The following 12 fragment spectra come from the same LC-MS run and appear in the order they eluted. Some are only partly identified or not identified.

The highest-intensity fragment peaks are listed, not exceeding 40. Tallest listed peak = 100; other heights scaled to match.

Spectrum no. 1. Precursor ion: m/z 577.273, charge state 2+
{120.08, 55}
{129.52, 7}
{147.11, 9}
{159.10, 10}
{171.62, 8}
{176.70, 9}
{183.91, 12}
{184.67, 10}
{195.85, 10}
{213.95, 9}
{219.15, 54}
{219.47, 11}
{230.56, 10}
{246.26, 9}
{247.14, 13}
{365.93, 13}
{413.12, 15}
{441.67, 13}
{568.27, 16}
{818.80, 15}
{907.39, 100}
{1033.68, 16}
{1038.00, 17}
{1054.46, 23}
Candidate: VFGSEAEASEK
Chance of being right: 90%
Alternative assignments: none
Modifications: none | Elemental formula: C49H76N12O20 | Share of listed intensity explained: 58% | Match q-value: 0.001 | Observed mass: 1152.531 Da
Fragment matches:
m/z 147.11: y1
m/z 907.39: y9
m/z 1054.46: y10
m/z 247.14: b2
m/z 219.15: a2
m/z 568.27: parent-H2O²⁺
m/z 120.08: immonium F

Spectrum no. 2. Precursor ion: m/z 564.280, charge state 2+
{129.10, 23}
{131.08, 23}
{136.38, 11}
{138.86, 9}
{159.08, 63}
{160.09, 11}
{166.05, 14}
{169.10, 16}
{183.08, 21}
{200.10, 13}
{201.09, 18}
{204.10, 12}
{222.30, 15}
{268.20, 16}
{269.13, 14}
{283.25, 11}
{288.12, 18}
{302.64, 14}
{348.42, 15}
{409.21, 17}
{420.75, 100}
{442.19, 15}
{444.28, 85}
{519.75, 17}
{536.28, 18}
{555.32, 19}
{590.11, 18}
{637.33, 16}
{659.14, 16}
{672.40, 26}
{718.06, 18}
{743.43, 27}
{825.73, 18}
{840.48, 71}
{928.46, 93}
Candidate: AQGYATGQFGK
Chance of being right: 70%
Alternative assignments: something unlisted, probability 30%
Observed mass: 1126.545 Da
Fragment matches:
m/z 536.28: y5
m/z 637.33: y6
m/z 928.46: y9
m/z 200.10: b2
m/z 129.10: y1-H2O
m/z 519.75: y10-H2O²⁺
m/z 183.08: b2-NH3

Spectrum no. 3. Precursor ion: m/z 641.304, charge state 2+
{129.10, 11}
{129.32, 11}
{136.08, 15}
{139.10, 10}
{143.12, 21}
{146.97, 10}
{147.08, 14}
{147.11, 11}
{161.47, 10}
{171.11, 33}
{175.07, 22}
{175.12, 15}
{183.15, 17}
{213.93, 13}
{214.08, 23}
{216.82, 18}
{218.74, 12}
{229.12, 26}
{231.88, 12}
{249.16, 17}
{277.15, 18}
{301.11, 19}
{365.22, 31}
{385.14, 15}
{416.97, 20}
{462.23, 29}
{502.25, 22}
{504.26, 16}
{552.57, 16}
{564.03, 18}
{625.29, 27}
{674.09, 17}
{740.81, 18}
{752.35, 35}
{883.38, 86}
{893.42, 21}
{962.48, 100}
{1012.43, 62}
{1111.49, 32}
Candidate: AVVEEEYSAER
Chance of being right: 99%
Alternative assignments: none
Modifications: none | Elemental formula: C54H84N14O22 | Share of listed intensity explained: 35% | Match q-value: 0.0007 | Observed mass: 1280.593 Da
Fragment matches:
m/z 175.12: y1
m/z 462.23: y4
m/z 625.29: y5
m/z 883.38: y7
m/z 1012.43: y8
m/z 1111.49: y9
m/z 171.11: b2
m/z 143.12: a2
m/z 136.08: immonium Y

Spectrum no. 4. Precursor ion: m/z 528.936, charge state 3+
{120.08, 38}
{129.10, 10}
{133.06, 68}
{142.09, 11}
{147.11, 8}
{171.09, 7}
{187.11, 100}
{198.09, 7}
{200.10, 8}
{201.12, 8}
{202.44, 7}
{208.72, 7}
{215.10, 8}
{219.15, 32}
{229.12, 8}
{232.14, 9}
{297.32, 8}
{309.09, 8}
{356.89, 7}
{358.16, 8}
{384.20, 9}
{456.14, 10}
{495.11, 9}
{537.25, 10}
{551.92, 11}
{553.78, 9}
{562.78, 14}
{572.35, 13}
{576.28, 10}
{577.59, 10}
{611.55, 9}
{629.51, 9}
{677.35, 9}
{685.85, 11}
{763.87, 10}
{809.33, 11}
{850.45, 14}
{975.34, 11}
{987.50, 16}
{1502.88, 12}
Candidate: DVFVHHSAVQGGGFK
Chance of being right: 90%
Alternative assignments: none
Modifications: none | Elemental formula: C72H105N21O20 | Share of listed intensity explained: 43% | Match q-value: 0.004 | Observed mass: 1583.786 Da
Fragment matches:
m/z 147.11: y1
m/z 850.45: y9
m/z 987.50: y10
m/z 562.78: y11²⁺
m/z 685.85: y13²⁺
m/z 215.10: b2
m/z 129.10: y1-H2O
m/z 576.28: y6-NH3
m/z 553.78: y11-H2O²⁺
m/z 187.11: a2
m/z 384.20: internal FVH
m/z 120.08: immonium F

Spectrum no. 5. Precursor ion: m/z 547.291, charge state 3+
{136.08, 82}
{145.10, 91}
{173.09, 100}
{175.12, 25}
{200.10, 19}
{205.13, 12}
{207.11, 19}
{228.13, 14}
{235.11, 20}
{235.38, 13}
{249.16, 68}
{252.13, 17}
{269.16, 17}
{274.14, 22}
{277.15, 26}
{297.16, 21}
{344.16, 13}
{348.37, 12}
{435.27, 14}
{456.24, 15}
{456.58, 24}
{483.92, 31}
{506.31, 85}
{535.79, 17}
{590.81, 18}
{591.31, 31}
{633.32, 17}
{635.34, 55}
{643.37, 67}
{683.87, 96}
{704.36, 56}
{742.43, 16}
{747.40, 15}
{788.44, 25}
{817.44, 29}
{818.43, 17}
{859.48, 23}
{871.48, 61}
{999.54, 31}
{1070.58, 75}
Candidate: TATPAQAQEVHAFIR
Chance of being right: 99%
Alternative assignments: none
Modifications: none | Elemental formula: C72H114N22O22 | Share of listed intensity explained: 63% | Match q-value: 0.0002 | Observed mass: 1638.851 Da
Fragment matches:
m/z 175.12: y1
m/z 435.27: y3
m/z 506.31: y4
m/z 643.37: y5
m/z 742.43: y6
m/z 871.48: y7
m/z 999.54: y8
m/z 1070.58: y9
m/z 535.79: y9²⁺
m/z 635.34: y11²⁺
m/z 683.87: y12²⁺
m/z 456.24: y12³⁺
m/z 173.09: b2
m/z 274.14: b3
m/z 590.81: y10-H2O²⁺
m/z 591.31: y10-NH3²⁺
m/z 145.10: a2
m/z 200.10: internal AQ
m/z 297.16: internal PAQ
m/z 456.58: y12³⁺ iso1

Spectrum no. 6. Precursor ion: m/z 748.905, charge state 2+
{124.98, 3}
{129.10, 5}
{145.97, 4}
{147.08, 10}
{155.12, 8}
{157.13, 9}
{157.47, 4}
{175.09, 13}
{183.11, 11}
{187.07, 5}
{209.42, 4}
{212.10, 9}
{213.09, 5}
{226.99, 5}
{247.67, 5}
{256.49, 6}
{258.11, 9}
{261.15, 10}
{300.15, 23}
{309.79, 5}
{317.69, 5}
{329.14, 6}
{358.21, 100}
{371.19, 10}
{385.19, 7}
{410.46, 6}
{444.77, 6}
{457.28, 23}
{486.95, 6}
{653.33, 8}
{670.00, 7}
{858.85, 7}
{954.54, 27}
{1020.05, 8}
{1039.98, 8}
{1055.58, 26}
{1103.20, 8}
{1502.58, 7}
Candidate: ALDAATGAAGAAVVPNK
Chance of being right: 90%
Alternative assignments: none
Modifications: none | Elemental formula: C64H109N19O22 | Share of listed intensity explained: 61% | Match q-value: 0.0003 | Observed mass: 1495.795 Da
Fragment matches:
m/z 261.15: y2
m/z 358.21: y3
m/z 457.28: y4
m/z 954.54: y11
m/z 1055.58: y12
m/z 300.15: b3
m/z 371.19: b4
m/z 129.10: y1-H2O
m/z 653.33: b8-H2O
m/z 157.13: a2
m/z 187.07: internal DA
m/z 212.10: internal PN
m/z 258.11: internal DAA

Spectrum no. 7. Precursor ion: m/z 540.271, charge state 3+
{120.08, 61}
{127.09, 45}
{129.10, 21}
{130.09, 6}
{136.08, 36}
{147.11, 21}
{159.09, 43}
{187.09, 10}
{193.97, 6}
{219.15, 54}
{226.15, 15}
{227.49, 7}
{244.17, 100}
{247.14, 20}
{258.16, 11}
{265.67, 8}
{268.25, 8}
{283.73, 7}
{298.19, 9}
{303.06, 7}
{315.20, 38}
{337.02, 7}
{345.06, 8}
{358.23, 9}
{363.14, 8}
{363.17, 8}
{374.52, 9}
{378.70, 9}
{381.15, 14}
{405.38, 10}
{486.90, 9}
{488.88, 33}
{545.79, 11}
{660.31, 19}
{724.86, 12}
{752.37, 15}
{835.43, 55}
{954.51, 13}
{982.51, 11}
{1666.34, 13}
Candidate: VWNEHLAQYYAPK
Chance of being right: 90%
Alternative assignments: none
Modifications: none | Elemental formula: C77H107N19O20 | Share of listed intensity explained: 43% | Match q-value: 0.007 | Observed mass: 1617.791 Da
Fragment matches:
m/z 147.11: y1
m/z 244.17: y2
m/z 315.20: y3
m/z 545.79: y9²⁺
m/z 129.10: y1-H2O
m/z 130.09: y1-NH3
m/z 226.15: y2-H2O
m/z 752.37: y6-NH3
m/z 258.16: a2
m/z 363.14: internal NEH-H2O
m/z 363.17: internal AQY
m/z 381.15: internal NEH
m/z 136.08: immonium Y
m/z 159.09: immonium W

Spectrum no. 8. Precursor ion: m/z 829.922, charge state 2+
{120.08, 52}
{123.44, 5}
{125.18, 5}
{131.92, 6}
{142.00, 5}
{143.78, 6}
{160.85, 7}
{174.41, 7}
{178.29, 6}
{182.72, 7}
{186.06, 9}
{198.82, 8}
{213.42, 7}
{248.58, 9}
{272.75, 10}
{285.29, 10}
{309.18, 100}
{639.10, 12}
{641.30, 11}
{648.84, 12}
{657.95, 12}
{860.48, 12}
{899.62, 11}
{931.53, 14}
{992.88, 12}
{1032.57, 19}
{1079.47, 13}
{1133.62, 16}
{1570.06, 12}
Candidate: GPDQQTTAALTDTLAR
Chance of being right: 90%
Alternative assignments: none
Modifications: none | Elemental formula: C68H115N21O27 | Share of listed intensity explained: 15% | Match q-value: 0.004 | Observed mass: 1657.829 Da
Fragment matches:
m/z 860.48: y8
m/z 931.53: y9
m/z 1032.57: y10
m/z 1133.62: y11

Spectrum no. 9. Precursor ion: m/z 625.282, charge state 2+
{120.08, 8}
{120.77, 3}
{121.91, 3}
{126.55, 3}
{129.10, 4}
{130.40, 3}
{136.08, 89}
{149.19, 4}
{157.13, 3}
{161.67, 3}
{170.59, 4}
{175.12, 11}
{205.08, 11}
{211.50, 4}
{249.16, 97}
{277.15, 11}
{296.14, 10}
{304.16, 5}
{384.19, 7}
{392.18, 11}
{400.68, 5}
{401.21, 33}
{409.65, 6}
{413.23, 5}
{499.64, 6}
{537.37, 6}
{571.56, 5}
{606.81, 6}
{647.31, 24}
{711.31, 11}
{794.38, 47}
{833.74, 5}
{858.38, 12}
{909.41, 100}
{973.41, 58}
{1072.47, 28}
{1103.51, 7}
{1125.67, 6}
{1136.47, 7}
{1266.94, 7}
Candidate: IYDFYM[Oxidation]PER
Chance of being right: 99%
Alternative assignments: none
Modifications: oxidation on M6 | Elemental formula: C58H80N12O17S | Share of listed intensity explained: 82% | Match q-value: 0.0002 | Observed mass: 1248.549 Da
Fragment matches:
m/z 175.12: y1
m/z 304.16: y2
m/z 401.21: y3
m/z 711.31: y5
m/z 858.38: y6
m/z 973.41: y7
m/z 1136.47: y8
m/z 277.15: b2
m/z 392.18: b3
m/z 384.19: y3-NH3
m/z 647.31: y5-CH4SO
m/z 794.38: y6-CH4SO
m/z 909.41: y7-CH4SO
m/z 1072.47: y8-CH4SO
m/z 249.16: a2
m/z 120.08: immonium F
m/z 136.08: immonium Y

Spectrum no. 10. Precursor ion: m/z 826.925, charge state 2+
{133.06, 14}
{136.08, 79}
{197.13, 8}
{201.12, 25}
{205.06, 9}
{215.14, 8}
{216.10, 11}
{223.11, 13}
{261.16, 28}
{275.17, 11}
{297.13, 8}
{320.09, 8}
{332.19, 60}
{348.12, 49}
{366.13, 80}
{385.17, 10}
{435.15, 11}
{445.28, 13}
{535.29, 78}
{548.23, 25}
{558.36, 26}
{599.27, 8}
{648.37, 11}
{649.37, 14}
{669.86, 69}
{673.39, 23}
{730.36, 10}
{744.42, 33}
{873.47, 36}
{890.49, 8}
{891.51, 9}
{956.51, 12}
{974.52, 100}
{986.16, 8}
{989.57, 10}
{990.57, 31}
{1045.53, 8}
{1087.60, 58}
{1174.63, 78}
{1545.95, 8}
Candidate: YSDLSLTEADLIAGGK
Chance of being right: 99%
Alternative assignments: none
Modifications: none | Elemental formula: C72H117N17O27 | Share of listed intensity explained: 68% | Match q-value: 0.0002 | Observed mass: 1651.835 Da
Fragment matches:
m/z 261.16: y3
m/z 332.19: y4
m/z 445.28: y5
m/z 558.36: y6
m/z 673.39: y7
m/z 744.42: y8
m/z 873.47: y9
m/z 974.52: y10
m/z 1087.60: y11
m/z 1174.63: y12
m/z 366.13: b3
m/z 956.51: y10-H2O
m/z 348.12: b3-H2O
m/z 548.23: b5-H2O
m/z 223.11: a2
m/z 197.13: internal LT-H2O
m/z 201.12: internal LS
m/z 215.14: internal LT
m/z 136.08: immonium Y

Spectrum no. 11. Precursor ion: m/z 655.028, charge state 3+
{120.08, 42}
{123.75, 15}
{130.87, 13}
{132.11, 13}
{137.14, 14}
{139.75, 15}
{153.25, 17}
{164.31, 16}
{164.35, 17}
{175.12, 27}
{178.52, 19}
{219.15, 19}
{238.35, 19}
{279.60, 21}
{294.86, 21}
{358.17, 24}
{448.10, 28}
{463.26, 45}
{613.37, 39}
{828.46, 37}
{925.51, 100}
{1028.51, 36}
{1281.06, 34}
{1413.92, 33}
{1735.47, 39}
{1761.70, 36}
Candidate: HLLLAVDFEPSGAPVIER
Chance of being right: 60%
Alternative assignments: something unlisted, probability 40%
Observed mass: 1962.062 Da
Fragment matches:
m/z 175.12: y1
m/z 613.37: y5
m/z 828.46: y8
m/z 925.51: y9
m/z 463.26: y9²⁺
m/z 120.08: immonium F

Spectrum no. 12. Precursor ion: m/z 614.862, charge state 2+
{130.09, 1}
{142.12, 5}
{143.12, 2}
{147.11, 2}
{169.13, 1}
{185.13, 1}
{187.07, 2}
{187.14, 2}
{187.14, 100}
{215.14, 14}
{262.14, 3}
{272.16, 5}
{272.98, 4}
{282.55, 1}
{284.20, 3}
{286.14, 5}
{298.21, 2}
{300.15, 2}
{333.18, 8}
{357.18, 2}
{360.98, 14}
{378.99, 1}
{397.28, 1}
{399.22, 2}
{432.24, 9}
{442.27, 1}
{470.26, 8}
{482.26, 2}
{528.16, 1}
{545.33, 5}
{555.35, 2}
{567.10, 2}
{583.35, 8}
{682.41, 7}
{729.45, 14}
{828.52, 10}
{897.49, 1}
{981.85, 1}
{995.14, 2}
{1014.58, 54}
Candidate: TIGEVLALVADK
Chance of being right: 99%
Alternative assignments: none
Modifications: none | Elemental formula: C55H97N13O18 | Share of listed intensity explained: 79% | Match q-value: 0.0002 | Observed mass: 1227.709 Da
Fragment matches:
m/z 147.11: y1
m/z 262.14: y2
m/z 333.18: y3
m/z 432.24: y4
m/z 545.33: y5
m/z 729.45: y7
m/z 828.52: y8
m/z 1014.58: y10
m/z 215.14: b2
m/z 272.16: b3
m/z 130.09: y1-NH3
m/z 482.26: b5-H2O
m/z 187.14: a2
m/z 185.13: internal LA
m/z 187.07: internal GE
m/z 284.20: internal VLA
m/z 286.14: internal GEV
m/z 298.21: internal LAL
m/z 300.15: internal IGE
m/z 397.28: internal VLAL
m/z 399.22: internal IGEV

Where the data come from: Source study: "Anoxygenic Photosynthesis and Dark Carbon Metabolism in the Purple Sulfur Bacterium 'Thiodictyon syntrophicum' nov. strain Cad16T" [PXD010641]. Sampled organism(s): Candidatus Thiodictyon syntrophicum str. Cad16. Sample details: strain: Cad16T; genome: GCA_002813775.1; material: cells from in situ dialysis bag culture; medium: autotrophic Pfennig's medium II; setting: Lake Cadagno chemocline, in situ. Enzyme: trypsin. Instrument: Q Exactive (fragmentation by HCD).